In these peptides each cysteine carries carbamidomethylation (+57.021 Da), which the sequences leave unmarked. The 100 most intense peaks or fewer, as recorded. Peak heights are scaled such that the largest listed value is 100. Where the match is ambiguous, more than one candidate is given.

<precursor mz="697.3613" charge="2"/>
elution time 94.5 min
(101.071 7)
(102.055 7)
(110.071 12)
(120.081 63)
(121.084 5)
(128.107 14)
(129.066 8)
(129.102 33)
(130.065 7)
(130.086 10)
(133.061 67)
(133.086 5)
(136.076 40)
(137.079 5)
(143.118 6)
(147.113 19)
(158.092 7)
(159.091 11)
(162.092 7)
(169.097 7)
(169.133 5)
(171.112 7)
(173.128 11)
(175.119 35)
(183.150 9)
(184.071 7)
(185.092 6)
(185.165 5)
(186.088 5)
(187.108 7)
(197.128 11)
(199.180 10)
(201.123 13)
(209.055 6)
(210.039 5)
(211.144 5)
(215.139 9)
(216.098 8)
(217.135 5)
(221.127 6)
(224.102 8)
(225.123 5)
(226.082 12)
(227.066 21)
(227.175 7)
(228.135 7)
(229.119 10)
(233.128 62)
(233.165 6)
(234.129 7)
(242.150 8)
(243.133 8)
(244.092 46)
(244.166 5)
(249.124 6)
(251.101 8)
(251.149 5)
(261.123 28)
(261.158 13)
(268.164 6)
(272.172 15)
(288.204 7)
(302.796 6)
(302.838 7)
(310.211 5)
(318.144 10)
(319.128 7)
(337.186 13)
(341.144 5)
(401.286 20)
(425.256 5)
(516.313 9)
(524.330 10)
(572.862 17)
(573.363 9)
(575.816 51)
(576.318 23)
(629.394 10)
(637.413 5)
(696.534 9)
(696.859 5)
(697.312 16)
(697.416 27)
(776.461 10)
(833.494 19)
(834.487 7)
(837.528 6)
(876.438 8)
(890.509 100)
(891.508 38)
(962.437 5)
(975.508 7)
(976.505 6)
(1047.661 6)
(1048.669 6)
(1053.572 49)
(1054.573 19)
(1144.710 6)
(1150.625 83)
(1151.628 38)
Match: DQPYGGFLDILR
Estimated confidence: near certain
Mods: none
Elemental formula: C64H96N16O19
Calculated mass: 1392.7038 Da
Precursor mass error: +3.1 ppm
Protein match: Cyclin-G-associated kinase (Gak, Q99KY4)
Location: 366-377
Measured neutral mass: 1392.708 Da
Termini: one end was not made by the enzyme
Labelled peaks:
y1	175.119
y2	288.204
y3	401.286
y4	516.313
y5	629.394
y6	776.461
y7	833.494
y8	890.509
y9	1053.572
y10	1150.625
y10^2	575.816
b2	244.092
b3	341.144
y1-NH3	158.092
b2-H2O	226.082
b2-NH3	227.066
a2	216.098
internal IL-CO	199.180
internal LD-CO	201.123
internal IL	227.175
internal LD	229.119
internal PY-CO	233.128
internal FL-CO	233.165
internal PY	261.123
internal FL	261.158
internal PYG	318.144
immonium Q	101.071
immonium F	120.081
immonium Y	136.076
immonium F M+1	121.084
immonium Y M+1	137.079
internal PY-CO M+1	234.129
y10^2 M+1	576.318
y8 M+1	891.508
y9 M+1	1054.573
y10 M+1	1151.628

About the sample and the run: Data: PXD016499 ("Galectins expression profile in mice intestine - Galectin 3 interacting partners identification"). The sample analysed here came from Mus musculus. Recorded for this sample: strain: C57BL/6; material: jejunum enterocytes. The digesting enzyme was trypsin. Spectra were acquired by HCD fragmentation.